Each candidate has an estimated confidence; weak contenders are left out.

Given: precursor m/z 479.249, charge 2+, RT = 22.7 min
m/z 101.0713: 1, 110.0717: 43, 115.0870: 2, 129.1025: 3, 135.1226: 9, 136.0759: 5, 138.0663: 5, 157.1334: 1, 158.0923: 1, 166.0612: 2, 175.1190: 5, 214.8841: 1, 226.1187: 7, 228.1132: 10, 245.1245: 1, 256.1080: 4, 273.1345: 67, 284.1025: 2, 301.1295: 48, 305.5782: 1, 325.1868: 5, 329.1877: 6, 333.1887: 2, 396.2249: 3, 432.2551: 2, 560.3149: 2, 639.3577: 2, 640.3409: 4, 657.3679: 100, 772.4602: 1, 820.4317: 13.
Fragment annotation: {"y1": 175.1190, "y3": 333.1887, "y4": 432.2551, "y5": 560.3149, "y6": 657.3679, "y6 2+": 329.1877, "y7": 820.4317, "b2": 301.1295, "y1-NH3": 158.0923, "y2-NH3": 245.1245, "y6-H2O": 639.3577, "y6-NH3": 640.3409, "a2": 273.1345, "int(PQ)": 226.1187, "int(PQV)": 325.1868, "int(PQVA)": 396.2249, "imm. Q": 101.0713, "imm. H": 110.0717, "imm. Y": 136.0759}
Putative peptide: HYPQVASR
How sure: high
Chemical formula: C42H64N14O12
Calculated monoisotopic mass: 956.4828 Da
Backbone bonds with an ion: 6 of 7
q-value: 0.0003
From protein: Matrix extracellular phosphoglycoprotein (Mepe, Q8K4L6)
Residues: 307-314
Organism: Mus musculus
Observed mass: 956.483 Da

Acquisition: The origin of the sample is Mus musculus. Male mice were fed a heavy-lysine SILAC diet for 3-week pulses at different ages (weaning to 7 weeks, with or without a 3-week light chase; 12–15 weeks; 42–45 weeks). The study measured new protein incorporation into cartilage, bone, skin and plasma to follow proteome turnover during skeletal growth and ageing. Experimental condition: treatment: pulsed SILAC heavy lysine diet. The protein sample was treated with trypsin for digestion. The fragmentation method was HCD.